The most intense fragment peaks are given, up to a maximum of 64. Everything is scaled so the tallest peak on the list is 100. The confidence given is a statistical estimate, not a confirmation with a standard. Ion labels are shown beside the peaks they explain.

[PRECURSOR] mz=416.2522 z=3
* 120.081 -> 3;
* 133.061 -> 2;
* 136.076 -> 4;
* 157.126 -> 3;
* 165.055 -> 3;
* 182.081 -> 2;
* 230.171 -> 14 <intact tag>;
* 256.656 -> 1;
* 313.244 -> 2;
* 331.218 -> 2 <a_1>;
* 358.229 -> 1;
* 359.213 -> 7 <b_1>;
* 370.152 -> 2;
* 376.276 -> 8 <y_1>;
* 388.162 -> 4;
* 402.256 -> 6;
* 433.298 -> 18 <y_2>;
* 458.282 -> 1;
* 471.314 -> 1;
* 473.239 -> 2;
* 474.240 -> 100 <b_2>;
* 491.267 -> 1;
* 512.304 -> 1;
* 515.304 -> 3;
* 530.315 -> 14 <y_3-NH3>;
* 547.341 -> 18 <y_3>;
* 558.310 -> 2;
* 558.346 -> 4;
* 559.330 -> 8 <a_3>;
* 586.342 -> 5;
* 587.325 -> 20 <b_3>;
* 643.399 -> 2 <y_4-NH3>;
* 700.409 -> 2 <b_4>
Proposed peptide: (tmt)-EDILNGK(tmt)
ID confidence: confident
Modified residues: a TMT 6/10/11-plex tag on the N-terminus and a TMT 6/10/11-plex tag on K7; Formula: C49[13C]8H97N11[15N]2O17; Calculated monoisotopic mass: 1245.7334 Da; Organism: Drosophila melanogaster

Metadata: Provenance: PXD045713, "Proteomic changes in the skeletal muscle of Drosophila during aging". This one is from Drosophila melanogaster. Sample conditions: run type: fraction series; strain: w1118; material: thorax (skeletal muscle), male; mixed conditions: age 1 week and 8 weeks; fraction: 13. Cleaved with trypsin. The mass spectrometer used was Orbitrap Fusion, with HCD as the fragmentation method.